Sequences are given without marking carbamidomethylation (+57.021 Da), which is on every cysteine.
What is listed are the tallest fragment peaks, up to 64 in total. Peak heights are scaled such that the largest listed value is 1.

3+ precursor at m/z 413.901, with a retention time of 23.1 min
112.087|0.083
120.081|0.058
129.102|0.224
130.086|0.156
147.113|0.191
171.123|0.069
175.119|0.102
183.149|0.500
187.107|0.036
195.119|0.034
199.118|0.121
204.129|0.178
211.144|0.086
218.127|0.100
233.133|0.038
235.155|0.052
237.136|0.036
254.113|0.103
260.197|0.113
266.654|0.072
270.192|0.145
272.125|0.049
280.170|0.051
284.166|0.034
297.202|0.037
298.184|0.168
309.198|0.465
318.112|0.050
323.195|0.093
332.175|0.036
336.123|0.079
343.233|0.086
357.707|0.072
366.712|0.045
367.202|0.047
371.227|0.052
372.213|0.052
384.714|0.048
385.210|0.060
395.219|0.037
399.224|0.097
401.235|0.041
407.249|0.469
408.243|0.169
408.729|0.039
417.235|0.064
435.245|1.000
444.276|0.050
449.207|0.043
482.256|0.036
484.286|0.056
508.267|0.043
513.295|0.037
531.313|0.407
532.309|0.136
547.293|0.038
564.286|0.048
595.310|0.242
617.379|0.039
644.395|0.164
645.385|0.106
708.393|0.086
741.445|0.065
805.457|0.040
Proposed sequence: [Acetyl]-RVHPISTM[Oxidation]IK 85%
Calculated mass: 1238.6805 Da; Backbone bonds with an ion: 9 of 9; From protein: L-lactate dehydrogenase A chain (Ldha, P06151); Protein positions: 269-278; Organism: Mus musculus; Measured neutral mass: 1238.681 Da; Stretches of unproven order: none
Fragment ions: 435.245 b3 | 183.149 int. PI-CO | 407.249 a3 | 531.313 y5-CH4SO | 595.310 y5 | 129.102 y1-H2O | 147.113 y1 | 298.184 b2 | 644.395 y6-CH4SO | 130.086 y1-NH3 | 270.192 a2 | 199.118 b1 | 260.197 y2 | 645.385 b5 | 218.127 b3(2+) | 399.224 int. PIST | 323.195 b5(2+) | 708.393 y6 | 343.233 y3-CH4SO | 211.144 int. PI | 112.087 imm. R-NH3 | 336.123 int. STM[Oxidation] | 266.654 b4(2+) | 357.707 b6-H2O(2+) | 171.123 a1 | 741.445 y7-CH4SO | 417.235 b7(2+) | 318.112 int. STM[Oxidation]-H2O | 366.712 b6(2+) | 449.207 int. ISTM[Oxidation] | 805.457 y7 | 408.729 b7-NH3(2+) | 547.293 b9(2+) | 237.136 int. VH

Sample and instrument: Sample: Mus musculus. Sample conditions: material: cerebral cortex; treatment: naive (no nerve injury); fraction: 5. Protease used: trypsin. Instrument: Orbitrap Fusion; fragmentation: HCD.